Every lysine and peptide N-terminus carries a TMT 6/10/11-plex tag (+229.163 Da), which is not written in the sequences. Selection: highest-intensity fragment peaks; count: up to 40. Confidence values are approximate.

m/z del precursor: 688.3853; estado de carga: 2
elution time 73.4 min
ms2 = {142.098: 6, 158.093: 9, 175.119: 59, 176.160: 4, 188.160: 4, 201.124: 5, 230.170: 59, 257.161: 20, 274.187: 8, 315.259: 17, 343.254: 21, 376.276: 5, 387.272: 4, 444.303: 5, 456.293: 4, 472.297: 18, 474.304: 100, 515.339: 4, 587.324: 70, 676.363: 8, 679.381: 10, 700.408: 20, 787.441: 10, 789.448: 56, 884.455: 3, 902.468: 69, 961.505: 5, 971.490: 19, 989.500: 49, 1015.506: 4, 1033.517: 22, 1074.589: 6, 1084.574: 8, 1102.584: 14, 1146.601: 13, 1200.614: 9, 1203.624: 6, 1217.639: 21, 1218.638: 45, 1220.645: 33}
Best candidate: LEDLSDSIVR
Estimated probability: 99%
Could also be: none
Elemental formula: C56[13C]4H103N14[15N]O21
Backbone bonds with an ion: 9 of 9
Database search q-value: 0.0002
Source protein: Transmembrane emp24 domain-containing protein bai (bai, Q8SXY6)
Species: Drosophila melanogaster
Order not shown by the fragments: none
Ion assignments: y4 474.30; b3 587.32; b6 902.47; y1 175.12; whole tag 230.17; y7 789.45; b7 989.50; y9 1033.52; b1 343.25; y2-17 257.16; b4 700.41; b7-18 971.49; b2 472.30; a1 315.26; b8 1102.58; b5 787.44; p-18^2 679.38; y1-17 158.09; b8-18 1084.57; y2 274.19; y6 676.36; a8 1074.59; a7 961.51; int. LS 201.12; a2 444.30; y9-18 1015.51; y4-18 456.29; y3 387.27; b6-18 884.46

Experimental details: The sample was taken from Drosophila melanogaster. Recorded for this sample: run type: fraction series; strain: w1118; material: thorax (skeletal muscle), male; mixed conditions: age 1 week and 8 weeks; fraction: 12. Protein digestion was performed with trypsin. Instrument and fragmentation method: Orbitrap Fusion, HCD.